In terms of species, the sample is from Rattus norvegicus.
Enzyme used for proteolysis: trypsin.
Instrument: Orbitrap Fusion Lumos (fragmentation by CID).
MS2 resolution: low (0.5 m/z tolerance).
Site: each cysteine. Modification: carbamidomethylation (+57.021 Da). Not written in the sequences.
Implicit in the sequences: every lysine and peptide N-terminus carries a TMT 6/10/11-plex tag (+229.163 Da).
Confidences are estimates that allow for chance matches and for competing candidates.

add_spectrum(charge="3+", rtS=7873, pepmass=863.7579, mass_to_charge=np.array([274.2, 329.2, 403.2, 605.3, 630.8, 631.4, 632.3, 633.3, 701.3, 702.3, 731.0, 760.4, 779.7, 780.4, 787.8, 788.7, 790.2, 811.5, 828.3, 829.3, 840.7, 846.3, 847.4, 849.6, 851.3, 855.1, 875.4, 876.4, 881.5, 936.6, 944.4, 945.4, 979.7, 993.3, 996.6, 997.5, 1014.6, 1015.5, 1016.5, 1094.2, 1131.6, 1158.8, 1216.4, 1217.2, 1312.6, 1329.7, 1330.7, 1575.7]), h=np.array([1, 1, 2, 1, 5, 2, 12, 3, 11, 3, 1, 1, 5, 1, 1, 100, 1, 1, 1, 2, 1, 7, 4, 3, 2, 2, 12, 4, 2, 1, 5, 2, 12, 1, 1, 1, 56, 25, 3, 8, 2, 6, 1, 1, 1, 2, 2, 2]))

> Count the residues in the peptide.
Residue count: 22.

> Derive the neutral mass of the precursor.
M = (m/z − 1.00728) × 3 = 2588.252 Da.

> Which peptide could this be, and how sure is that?
VSTDGADNRDSLDPQALSDEVR 98%

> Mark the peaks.
274.2 (y2), 329.2 (b1), 403.2 (y3), 605.3 (y5), 630.8 (b10 2+), 632.3 (b4), 633.3 (b4 M+1), 701.3 (y6-NH3), 702.3 (y6-NH3 M+1), 760.4 (b6), 788.7 (b13 2+), 875.4 (b7), 876.4 (b7 M+1), 979.7 (y18 2+), 1014.6 (y9), 1015.5 (y9 M+1), 1094.2 (b19 2+), 1158.8 (b20 2+), 1329.7 (y12), 1330.7 (y12 M+1)